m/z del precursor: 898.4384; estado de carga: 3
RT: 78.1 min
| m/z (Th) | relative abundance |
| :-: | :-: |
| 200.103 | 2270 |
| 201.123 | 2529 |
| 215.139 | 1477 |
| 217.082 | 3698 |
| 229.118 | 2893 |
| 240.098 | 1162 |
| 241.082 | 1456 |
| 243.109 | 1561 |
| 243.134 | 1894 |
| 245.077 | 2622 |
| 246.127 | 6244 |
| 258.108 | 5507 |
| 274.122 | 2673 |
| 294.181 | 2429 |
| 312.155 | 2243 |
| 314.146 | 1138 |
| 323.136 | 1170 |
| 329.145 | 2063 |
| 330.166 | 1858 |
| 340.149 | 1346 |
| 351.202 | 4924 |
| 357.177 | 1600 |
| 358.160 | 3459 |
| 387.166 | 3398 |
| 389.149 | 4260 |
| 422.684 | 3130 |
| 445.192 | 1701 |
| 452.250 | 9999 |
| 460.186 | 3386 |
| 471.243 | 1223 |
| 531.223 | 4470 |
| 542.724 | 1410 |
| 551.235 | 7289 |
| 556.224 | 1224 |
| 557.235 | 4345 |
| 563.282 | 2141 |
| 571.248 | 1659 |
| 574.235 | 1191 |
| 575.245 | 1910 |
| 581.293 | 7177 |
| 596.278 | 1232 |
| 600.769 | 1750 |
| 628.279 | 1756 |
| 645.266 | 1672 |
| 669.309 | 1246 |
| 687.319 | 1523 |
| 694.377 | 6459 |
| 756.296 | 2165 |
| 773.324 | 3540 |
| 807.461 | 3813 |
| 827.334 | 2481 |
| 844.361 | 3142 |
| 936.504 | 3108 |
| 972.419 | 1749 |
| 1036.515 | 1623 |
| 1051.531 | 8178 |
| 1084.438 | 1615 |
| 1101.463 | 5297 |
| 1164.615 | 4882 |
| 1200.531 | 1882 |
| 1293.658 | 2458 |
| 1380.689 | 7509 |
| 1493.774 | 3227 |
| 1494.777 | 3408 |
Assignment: C[Carbamidomethyl]LDAANQAQEVISELDELLETGFK
Confidence in the match: confident
Also possible: none
Modified residues: carbamidomethylation on C1; Elemental formula: C115H185N29O43S; Calculated mass: 2692.2902 Da; Mass error: +1.2 ppm; Cleavages seen: 21 of 23; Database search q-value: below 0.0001; Protein match: Phosphate transport regulator (VSAL_I2681, B6EM02); Residues: 128-151; Organism: Aliivibrio salmonicida; Order not fixed by the main ion series: C1-L2, F23-K24
Peak labels: QA internal = 200.103, IS internal = 201.123, EL-CO internal = 215.139, SE internal = 217.082, LD internal = 229.118, QE-H2O internal = 240.098, NQ internal = 243.109, EL internal = 243.134, DE internal = 245.077, a2 = 246.127, QE internal = 258.108, b2 = 274.122, y2 = 294.181, ISE-H2O internal = 312.155, ANQ internal = 314.146, AQE internal = 329.145, ISE internal = 330.166, ELD-H2O internal = 340.149, y3 = 351.202, QEV internal = 357.177, ELD internal = 358.160, b3 = 389.149, SELD internal = 445.192, y4 = 452.250, b4 = 460.186, LDEL internal = 471.243, b5 = 531.223, y5-H2O = 563.282, y5 = 581.293, b6 = 645.266, y6 = 694.377, b7-NH3 = 756.296, b7 = 773.324, y7 = 807.461, b8-NH3 = 827.334, b8 = 844.361, y8 = 936.504, b9 = 972.419, y9 = 1051.531, b10-NH3 = 1084.438, b10 = 1101.463, y10 = 1164.615, b11 = 1200.531, y11 = 1293.658, y12 = 1380.689, y13 = 1493.774, y13 M+1 = 1494.777

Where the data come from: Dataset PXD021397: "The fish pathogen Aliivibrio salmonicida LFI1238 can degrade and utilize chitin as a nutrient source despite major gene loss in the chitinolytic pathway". Origin (species): Aliivibrio salmonicida LFI1238. Conditions of this sample: strain: LFI1238; medium: minimal medium with 1% beta-chitin as sole carbon source; time: mid-exponential phase. Proteins were cut into peptides with trypsin. Setup: Q Exactive, HCD.